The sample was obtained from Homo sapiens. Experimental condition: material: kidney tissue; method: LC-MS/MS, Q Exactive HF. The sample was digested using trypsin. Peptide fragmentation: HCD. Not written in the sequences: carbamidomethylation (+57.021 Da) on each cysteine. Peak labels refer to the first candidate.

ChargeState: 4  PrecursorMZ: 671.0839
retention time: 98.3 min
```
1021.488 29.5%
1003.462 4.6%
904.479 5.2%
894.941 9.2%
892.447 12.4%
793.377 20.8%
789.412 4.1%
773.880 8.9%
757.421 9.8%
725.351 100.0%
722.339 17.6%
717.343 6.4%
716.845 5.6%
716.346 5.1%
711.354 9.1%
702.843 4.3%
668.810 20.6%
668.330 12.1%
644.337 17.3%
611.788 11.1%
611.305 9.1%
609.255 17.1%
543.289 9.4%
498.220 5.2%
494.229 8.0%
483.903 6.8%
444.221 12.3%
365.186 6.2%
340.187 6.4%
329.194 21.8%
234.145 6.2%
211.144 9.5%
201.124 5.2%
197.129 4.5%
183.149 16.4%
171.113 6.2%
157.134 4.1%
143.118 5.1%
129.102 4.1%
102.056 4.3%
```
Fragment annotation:
  102.056 immonium E
  129.102 y1-H2O
  143.118 VA-CO internal
  171.113 VA internal
  183.149 a2
  197.129 PV internal
  211.144 b2
  234.145 y2
  340.187 PIE internal
  365.186 y3
  483.903 b12(3+)
  494.229 y4
  609.255 y5
  611.788 b10(2+)
  668.330 b11(2+)
  716.346 b12-H2O(2+)
  716.845 b12-NH3(2+)
  717.343 b12-NH3(2+) iso1
  722.339 y6
  725.351 b12(2+)
  773.880 b13(2+)
  793.377 y7
  892.447 y8
  894.941 b15(2+)
  1021.488 y9
Possible peptides:
1. IPVMYQHHTDLNPIEVAIDEMSK via the M+1 peak (confidence 90%)
Mods: none
Calculated monoisotopic mass: 2679.3037 Da
Cleavages seen: 13 of 22
Protein match: Dedicator of cytokinesis protein 9 (DOCK9, Q9BZ29)
Organism: Homo sapiens
Neutral mass: 2680.306 Da (M+1 peak)